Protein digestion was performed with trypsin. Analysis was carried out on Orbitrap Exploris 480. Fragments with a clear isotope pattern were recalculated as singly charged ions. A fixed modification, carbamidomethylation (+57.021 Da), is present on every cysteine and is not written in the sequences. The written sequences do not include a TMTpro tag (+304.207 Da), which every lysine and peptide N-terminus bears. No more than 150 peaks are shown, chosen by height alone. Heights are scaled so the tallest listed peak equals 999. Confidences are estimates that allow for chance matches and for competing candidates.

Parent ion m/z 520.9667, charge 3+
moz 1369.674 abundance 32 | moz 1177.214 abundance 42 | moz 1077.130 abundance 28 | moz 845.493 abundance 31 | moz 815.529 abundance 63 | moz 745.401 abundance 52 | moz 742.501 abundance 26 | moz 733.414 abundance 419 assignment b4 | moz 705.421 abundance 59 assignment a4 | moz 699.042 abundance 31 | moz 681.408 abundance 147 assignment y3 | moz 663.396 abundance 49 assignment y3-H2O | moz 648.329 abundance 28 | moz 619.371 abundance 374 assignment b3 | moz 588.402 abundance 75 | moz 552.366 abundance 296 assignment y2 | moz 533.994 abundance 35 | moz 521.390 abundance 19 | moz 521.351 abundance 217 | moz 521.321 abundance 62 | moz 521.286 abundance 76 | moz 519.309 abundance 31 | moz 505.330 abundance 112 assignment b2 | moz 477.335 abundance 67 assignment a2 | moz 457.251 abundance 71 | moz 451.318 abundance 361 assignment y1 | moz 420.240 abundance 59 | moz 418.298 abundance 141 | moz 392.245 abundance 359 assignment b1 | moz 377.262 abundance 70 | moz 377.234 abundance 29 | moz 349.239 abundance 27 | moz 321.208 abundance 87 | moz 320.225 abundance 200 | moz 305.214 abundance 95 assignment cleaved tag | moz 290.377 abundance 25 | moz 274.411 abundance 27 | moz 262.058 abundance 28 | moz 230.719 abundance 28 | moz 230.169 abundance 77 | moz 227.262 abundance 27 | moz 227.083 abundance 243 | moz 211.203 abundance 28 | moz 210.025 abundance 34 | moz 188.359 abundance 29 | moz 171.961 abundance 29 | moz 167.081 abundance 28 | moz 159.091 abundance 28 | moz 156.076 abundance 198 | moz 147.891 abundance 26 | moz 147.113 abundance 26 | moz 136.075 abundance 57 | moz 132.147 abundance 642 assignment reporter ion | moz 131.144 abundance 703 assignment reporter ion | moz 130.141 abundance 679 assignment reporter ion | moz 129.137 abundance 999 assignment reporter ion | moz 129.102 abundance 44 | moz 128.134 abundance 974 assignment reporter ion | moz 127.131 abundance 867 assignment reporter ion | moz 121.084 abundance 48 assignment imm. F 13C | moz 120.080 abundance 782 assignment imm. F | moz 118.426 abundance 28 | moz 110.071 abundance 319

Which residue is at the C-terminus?
K = lysine.

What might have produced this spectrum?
{"SINNFETK": "99%"}

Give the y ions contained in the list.
y1, y2 and y3.

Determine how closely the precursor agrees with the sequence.
Calculated m/z: 520.9674; error: -1.4 ppm.

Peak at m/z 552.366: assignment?
Peak at m/z 552.366, assigned y2: the last 2 residues (TK), charge 1+.

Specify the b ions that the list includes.
b1, b2, b3 and b4.